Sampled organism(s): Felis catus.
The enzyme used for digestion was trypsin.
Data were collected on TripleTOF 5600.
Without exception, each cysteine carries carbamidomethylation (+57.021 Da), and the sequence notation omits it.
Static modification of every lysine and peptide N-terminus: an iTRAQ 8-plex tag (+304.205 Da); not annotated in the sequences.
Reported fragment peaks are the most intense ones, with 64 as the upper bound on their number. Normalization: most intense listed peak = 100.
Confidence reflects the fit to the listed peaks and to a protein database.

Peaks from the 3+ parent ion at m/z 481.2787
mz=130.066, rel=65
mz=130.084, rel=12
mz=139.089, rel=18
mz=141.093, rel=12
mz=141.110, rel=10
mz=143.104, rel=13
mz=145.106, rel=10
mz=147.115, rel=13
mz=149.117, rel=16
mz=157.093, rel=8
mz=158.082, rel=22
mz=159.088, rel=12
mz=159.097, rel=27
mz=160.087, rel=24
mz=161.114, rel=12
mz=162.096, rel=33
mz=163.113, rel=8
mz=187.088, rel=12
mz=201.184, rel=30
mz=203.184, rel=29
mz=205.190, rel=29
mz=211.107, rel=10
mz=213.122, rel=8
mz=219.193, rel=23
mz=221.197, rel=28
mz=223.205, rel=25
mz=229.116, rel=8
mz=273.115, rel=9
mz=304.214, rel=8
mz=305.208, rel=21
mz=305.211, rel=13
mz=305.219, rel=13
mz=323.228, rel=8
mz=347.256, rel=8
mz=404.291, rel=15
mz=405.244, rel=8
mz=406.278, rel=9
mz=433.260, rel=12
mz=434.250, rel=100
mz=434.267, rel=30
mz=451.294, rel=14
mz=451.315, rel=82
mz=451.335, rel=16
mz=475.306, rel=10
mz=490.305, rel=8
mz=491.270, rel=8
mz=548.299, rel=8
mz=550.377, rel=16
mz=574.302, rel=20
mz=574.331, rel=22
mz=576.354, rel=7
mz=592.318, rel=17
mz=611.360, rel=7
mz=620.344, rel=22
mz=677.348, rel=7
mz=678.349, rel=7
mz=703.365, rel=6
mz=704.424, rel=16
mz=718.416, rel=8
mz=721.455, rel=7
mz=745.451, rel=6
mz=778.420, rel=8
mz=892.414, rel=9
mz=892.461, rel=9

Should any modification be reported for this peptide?
Nope.

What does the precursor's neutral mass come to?
1440.814 Da [(m/z − 1.00728) × 3].

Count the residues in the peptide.
The peptide is 7 residues long.

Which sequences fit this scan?
EWTGNVK
Estimated confidence: fairly high

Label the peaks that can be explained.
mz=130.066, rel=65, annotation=n/a
mz=130.084, rel=12, annotation=n/a
mz=139.089, rel=18, annotation=n/a
mz=141.093, rel=12, annotation=n/a
mz=141.110, rel=10, annotation=n/a
mz=143.104, rel=13, annotation=n/a
mz=145.106, rel=10, annotation=n/a
mz=147.115, rel=13, annotation=n/a
mz=149.117, rel=16, annotation=n/a
mz=157.093, rel=8, annotation=n/a
mz=158.082, rel=22, annotation=n/a
mz=159.088, rel=12, annotation=n/a
mz=159.097, rel=27, annotation=n/a
mz=160.087, rel=24, annotation=n/a
mz=161.114, rel=12, annotation=n/a
mz=162.096, rel=33, annotation=n/a
mz=163.113, rel=8, annotation=n/a
mz=187.088, rel=12, annotation=n/a
mz=201.184, rel=30, annotation=n/a
mz=203.184, rel=29, annotation=n/a
mz=205.190, rel=29, annotation=n/a
mz=211.107, rel=10, annotation=n/a
mz=213.122, rel=8, annotation=n/a
mz=219.193, rel=23, annotation=n/a
mz=221.197, rel=28, annotation=n/a
mz=223.205, rel=25, annotation=n/a
mz=229.116, rel=8, annotation=n/a
mz=273.115, rel=9, annotation=n/a
mz=304.214, rel=8, annotation=n/a
mz=305.208, rel=21, annotation=n/a
mz=305.211, rel=13, annotation=tag ion
mz=305.219, rel=13, annotation=n/a
mz=323.228, rel=8, annotation=n/a
mz=347.256, rel=8, annotation=n/a
mz=404.291, rel=15, annotation=n/a
mz=405.244, rel=8, annotation=n/a
mz=406.278, rel=9, annotation=n/a
mz=433.260, rel=12, annotation=n/a
mz=434.250, rel=100, annotation=b1
mz=434.267, rel=30, annotation=n/a
mz=451.294, rel=14, annotation=n/a
mz=451.315, rel=82, annotation=y1
mz=451.335, rel=16, annotation=n/a
mz=475.306, rel=10, annotation=n/a
mz=490.305, rel=8, annotation=n/a
mz=491.270, rel=8, annotation=n/a
mz=548.299, rel=8, annotation=n/a
mz=550.377, rel=16, annotation=y2
mz=574.302, rel=20, annotation=n/a
mz=574.331, rel=22, annotation=n/a
mz=576.354, rel=7, annotation=n/a
mz=592.318, rel=17, annotation=n/a
mz=611.360, rel=7, annotation=n/a
mz=620.344, rel=22, annotation=b2
mz=677.348, rel=7, annotation=n/a
mz=678.349, rel=7, annotation=n/a
mz=703.365, rel=6, annotation=b3-H2O
mz=704.424, rel=16, annotation=y4-NH3
mz=718.416, rel=8, annotation=n/a
mz=721.455, rel=7, annotation=y4
mz=745.451, rel=6, annotation=n/a
mz=778.420, rel=8, annotation=n/a
mz=892.414, rel=9, annotation=n/a
mz=892.461, rel=9, annotation=b5